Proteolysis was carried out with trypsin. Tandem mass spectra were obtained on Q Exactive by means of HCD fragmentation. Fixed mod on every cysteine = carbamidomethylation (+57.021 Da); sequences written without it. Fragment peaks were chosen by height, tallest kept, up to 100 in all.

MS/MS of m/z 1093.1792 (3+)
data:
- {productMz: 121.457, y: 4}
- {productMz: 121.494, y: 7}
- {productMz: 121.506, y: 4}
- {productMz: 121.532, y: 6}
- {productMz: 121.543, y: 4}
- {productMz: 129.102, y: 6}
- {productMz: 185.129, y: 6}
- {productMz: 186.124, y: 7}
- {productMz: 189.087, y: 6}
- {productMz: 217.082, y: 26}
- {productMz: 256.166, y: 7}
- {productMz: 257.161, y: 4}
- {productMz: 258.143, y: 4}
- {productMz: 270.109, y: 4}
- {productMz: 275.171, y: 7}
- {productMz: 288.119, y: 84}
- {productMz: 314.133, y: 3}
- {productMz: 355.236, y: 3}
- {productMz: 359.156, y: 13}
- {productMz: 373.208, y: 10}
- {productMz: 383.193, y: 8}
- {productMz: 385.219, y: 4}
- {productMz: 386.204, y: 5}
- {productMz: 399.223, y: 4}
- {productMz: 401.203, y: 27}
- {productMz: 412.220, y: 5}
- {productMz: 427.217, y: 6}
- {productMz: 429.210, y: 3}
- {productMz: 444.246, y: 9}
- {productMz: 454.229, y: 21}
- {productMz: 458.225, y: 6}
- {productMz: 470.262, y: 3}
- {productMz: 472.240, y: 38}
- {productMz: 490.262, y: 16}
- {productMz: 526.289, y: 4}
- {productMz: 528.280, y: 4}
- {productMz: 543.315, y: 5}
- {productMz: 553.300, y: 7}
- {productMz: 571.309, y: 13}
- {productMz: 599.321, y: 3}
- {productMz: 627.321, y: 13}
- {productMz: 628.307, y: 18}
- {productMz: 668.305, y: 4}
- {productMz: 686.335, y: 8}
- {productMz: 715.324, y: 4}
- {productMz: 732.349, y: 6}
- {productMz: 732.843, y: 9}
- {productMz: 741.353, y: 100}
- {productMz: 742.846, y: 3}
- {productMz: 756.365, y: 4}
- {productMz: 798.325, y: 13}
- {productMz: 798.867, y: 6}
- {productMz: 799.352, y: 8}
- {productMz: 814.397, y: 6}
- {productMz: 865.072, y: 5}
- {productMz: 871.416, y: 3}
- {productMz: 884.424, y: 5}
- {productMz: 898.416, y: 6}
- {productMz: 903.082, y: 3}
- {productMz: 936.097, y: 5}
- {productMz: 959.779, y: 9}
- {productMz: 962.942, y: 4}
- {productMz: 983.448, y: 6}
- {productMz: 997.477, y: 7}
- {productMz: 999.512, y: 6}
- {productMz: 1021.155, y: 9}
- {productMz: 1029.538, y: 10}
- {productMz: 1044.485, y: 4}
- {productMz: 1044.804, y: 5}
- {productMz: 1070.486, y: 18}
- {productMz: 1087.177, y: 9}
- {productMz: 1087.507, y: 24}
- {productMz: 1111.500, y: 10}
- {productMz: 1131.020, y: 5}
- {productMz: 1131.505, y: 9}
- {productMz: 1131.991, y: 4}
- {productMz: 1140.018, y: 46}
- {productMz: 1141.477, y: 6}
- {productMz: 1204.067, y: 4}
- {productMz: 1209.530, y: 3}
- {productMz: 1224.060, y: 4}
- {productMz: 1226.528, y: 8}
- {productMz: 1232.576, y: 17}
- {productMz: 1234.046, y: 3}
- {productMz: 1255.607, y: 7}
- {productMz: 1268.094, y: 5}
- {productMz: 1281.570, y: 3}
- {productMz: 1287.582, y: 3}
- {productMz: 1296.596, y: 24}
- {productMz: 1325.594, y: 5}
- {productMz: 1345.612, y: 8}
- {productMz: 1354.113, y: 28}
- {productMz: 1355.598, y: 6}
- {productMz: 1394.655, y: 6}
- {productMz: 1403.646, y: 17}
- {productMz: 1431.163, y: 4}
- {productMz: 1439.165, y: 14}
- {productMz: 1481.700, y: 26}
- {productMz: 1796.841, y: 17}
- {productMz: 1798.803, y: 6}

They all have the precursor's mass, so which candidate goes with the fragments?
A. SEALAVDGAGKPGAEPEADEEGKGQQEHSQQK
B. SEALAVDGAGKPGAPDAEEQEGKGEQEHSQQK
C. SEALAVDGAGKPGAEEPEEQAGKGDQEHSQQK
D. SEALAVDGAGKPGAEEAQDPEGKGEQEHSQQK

Selected: D, SEALAVDGAGKPGAEEAQDPEGKGEQEHSQQK. Matching the b and y ions to the spectrum gives 24 for A, 26 for B, 26 for C and 31 for D.

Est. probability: 0.99
Peak assignments: y(2) +QK = 275.17 | y(4) +SQ = 490.26 | y(5) +H = 627.32 | y(6) +E = 756.37 | y(7) +Q = 884.42 | y(9) +GE = 1070.49 | y(11) +GK = 1255.61 | y(11)^2 = 628.31 | y(13) +PE = 1481.70 | y(13)^2 = 741.35 | y(14)^2 +D = 798.87 | y(16)^2 +AQ = 898.42 | y(17)^2 +E = 962.94 | y(21)^2 = 1140.02 | y(22)^2 +K = 1204.07 | y(23)^2 +G = 1232.58 | y(24)^2 +A = 1268.09 | y(25)^2 +G = 1296.60 | y(26)^2 +D = 1354.11 | y(27)^2 +V = 1403.65 | y(28)^2 +A = 1439.17 | y(29)^3 +L = 997.48 | y(30)^3 +A = 1021.16 | b(2) +SE = 217.08 | b(3) +A = 288.12 | b(4) +L = 401.20 | b(5) +A = 472.24 | b(6) +V = 571.31 | b(7) +D = 686.34 | b(9) +GA = 814.40 | b(10) +G = 871.42 | b(11) +K = 999.51 | b(19) = 1796.84 | y(1)-H2O = 129.10 | y(2)-H2O = 257.16 | y(2)-NH3 = 258.14 | y(3)-H2O = 385.22 | y(3)-NH3 = 386.20 | y(13)-H2O^2 = 732.35 | y(21)-NH3^2 = 1131.51 | y(23)-NH3^2 = 1224.06 | y(26)-NH3^2 = 1345.61 | b(3)-H2O = 270.11 | b(4)-H2O = 383.19 | b(5)-H2O = 454.23 | b(6)-H2O = 553.30 | a(2) = 189.09 | a(4) = 373.21 | a(5) = 444.25 | a(6) = 543.32 | precursor-H2O^3 = 1087.18 | precursor-NH3^3 = 1087.51 | int. AL = 185.13 | int. GK = 186.12 | int. ALA = 256.17 | int. ALAV = 355.24 | int. LAVD = 399.22 | int. PEGK = 412.22